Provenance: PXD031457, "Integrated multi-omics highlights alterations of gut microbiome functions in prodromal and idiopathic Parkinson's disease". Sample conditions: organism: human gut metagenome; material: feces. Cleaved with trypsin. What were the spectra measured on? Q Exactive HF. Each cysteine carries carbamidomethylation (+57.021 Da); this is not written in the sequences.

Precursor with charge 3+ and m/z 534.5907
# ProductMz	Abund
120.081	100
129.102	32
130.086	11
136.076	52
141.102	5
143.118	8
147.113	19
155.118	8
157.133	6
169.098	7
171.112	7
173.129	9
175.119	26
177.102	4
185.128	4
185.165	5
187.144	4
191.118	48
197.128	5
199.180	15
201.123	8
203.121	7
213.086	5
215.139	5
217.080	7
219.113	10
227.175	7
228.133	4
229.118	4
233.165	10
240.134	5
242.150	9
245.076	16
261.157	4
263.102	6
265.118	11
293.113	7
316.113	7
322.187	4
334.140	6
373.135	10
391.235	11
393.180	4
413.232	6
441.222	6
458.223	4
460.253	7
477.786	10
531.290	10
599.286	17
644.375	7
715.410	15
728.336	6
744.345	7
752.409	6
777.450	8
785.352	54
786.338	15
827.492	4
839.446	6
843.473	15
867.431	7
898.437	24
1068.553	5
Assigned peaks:
175.119 y1
441.222 y3
599.286 y5
728.336 y6
785.352 y7
393.180 y7 2+
898.437 y8
1068.553 y10
219.113 b2
334.140 b3
191.118 a2
242.150 internal AGL
316.113 internal DEA
373.135 internal DEAG
120.081 Imm-F
Possible identities:
* AFDEAGLIGEGTHER (prob. 99%)
Calculated mass: 1600.7481 Da
Explained intensity: 42%
Cleavages seen: 9 of 14
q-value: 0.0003
Precursor neutral mass: 1600.750 Da
Order not shown by the fragments: A1-F2, E4-A5, G6-L7, G11-T12, H13-E14